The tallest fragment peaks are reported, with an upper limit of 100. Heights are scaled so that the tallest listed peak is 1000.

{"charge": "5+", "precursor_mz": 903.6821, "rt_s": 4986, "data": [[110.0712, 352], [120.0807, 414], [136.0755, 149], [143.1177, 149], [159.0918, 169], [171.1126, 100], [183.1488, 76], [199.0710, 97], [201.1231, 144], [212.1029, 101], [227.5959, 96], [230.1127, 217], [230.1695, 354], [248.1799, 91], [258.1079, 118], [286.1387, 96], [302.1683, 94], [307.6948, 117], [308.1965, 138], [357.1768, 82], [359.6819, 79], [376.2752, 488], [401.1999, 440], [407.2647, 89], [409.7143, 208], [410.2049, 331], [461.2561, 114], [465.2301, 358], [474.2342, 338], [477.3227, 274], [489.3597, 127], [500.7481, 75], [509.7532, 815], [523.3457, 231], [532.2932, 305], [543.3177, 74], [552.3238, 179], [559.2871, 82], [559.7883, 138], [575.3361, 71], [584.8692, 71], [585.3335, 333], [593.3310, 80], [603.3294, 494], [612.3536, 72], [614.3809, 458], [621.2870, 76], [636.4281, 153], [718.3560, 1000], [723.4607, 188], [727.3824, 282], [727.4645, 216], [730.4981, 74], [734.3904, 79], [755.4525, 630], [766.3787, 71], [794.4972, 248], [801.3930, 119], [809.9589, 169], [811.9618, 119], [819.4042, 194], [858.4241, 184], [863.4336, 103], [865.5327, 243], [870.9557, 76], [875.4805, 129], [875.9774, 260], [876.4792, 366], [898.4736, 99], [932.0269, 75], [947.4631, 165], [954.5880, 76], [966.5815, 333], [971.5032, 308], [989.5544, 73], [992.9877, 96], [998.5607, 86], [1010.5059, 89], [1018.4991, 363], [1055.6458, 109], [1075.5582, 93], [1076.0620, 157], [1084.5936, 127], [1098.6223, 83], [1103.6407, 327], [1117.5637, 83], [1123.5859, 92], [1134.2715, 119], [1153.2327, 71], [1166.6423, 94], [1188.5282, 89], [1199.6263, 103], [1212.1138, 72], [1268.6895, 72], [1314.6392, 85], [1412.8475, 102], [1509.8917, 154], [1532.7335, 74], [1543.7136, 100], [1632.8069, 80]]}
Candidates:
- (+229.16)-SGSAADTQAVADAVTYQLGFHSIELNEPPLVHTAASLFK(+229.16) (secure, 99%)
Modifications: a TMT 6/10/11-plex tag on the N-terminus and a TMT 6/10/11-plex tag on K39
Elemental formula: C197[13C]8H319N49[15N]2O63
Precursor mass error: +4.6 ppm
Share of listed intensity explained: 47%
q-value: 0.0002
Protein match: Proteasome subunit beta type-6 (Psmb6, Q60692)
Order not fixed by the main ion series: S1-S3, A11-L18, G19-F20, H21-E27, P29-V31
Fragment matches: b6 = 718.3560; y12++ = 755.4525; b5 = 603.3294; y1 = 376.2752; immonium F = 120.0807; b9 = 1018.4991; intact tag = 230.1695; immonium H = 110.0712; y7 = 966.5815; y8 = 1103.6407; b4 = 532.2932; y5 = 794.4972; y6 = 865.5327; y2 = 523.3457; internal-SAA = 230.1127; b7 = 819.4042; y4 = 723.4607; y8++ = 552.3238; b8 = 947.4631; y12 = 1509.8917; y3 = 636.4281; immonium Y = 136.0755; internal-PPL = 308.1965; b7-H2O = 801.3930; internal-AAD = 258.1079; b3 = 461.2561; y11 = 1412.8475; internal-SAA-H2O = 212.1029; internal-VAD = 286.1387; y19++ = 1166.6423; internal-PPLV = 407.2647; b10 = 1117.5637; internal-ELN = 357.1768; y8-H2O++ = 543.3177; y16-NH3++ = 989.5544; y21++ = 1268.6895; a5 = 575.3361

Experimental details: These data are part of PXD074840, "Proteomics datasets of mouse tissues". The sample was taken from Mus musculus. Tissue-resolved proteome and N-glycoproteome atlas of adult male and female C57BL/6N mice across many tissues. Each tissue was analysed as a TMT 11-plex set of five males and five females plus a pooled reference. Experimental condition: strain: C57BL/6N; sex: male and female mixed in TMT set. Peptides were produced with trypsin as the protease. The instrument in this experiment was Orbitrap Exploris 240; ions were fragmented by HCD.